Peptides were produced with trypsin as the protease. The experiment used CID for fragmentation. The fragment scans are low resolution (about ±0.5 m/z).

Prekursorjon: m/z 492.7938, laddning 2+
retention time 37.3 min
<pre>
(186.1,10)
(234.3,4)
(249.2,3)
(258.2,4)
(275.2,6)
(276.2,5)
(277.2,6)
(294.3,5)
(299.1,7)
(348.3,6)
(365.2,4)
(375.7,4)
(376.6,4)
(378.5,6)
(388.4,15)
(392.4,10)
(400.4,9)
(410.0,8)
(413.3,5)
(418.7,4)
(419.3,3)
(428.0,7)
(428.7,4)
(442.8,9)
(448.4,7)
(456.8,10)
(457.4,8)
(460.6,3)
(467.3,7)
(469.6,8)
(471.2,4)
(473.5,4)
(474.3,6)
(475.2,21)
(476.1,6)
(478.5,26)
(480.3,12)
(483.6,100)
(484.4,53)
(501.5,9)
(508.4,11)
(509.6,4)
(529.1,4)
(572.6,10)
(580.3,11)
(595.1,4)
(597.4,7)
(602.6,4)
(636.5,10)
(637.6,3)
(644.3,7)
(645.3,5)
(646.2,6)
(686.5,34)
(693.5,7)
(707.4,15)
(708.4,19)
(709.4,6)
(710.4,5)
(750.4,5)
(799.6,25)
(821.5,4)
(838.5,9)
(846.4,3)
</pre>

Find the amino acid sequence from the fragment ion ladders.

The neutral mass calculated from the precursor m/z 492.7938 and charge 2+ is 983.573 Da.

y ladder (C-terminus first), start = water + proton (19.018):
y2 275.2: +256.2 = a gap consistent with K/Q + K/Q
y3 388.4: +113.2 = L/I
y4 501.5: +113.1 = L/I
y5 572.6: +71.1 = A
y6 686.5: +113.9 = N
y7 799.6: +113.1 = L/I
MH+ - last y ion: 185.0 = a mass that would fit A + N, or G + K/Q

Beginning at a proton (1.007), read the b ions from the N-terminus:
b2 186.1: +185.1 = a mass that would fit A + N, or G + K/Q
b3 299.1: +113.0 = L/I
b4 413.3: +114.2 = N
b6 597.4: +184.1 = a mass that would fit A + L/I, or P + S
b8 838.5: +241.1 = a mass that would fit K/Q + L/I
MH+ minus water minus the last b ion: 128.1 = K/Q

Given the precursor mass, the b ion at 838.5 and the y ion at 275.2 break bonds that are 128.1 apart: K/Q

These singly charged ions give only part of the sequence: {185.1}LNALL(K/Q)(K/Q). I and L are not distinguished.

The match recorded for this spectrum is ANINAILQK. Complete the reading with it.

Gap 185.1 -> AN (185.080)
Its calculated mass is 983.576 Da, and the precursor gives 983.573.

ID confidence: confident, 99%
Explained peaks:
483.6 prec-H2O++
686.5 y6
799.6 y7
388.4 y3
580.3 b6-NH3
572.6 y5
186.1 b2
400.4 y7++
838.5 b8
501.5 y4
467.3 b5-NH3
299.1 b3
693.5 b7-NH3
597.4 b6
275.2 y2
413.3 b4
258.2 y2-NH3
821.5 b8-NH3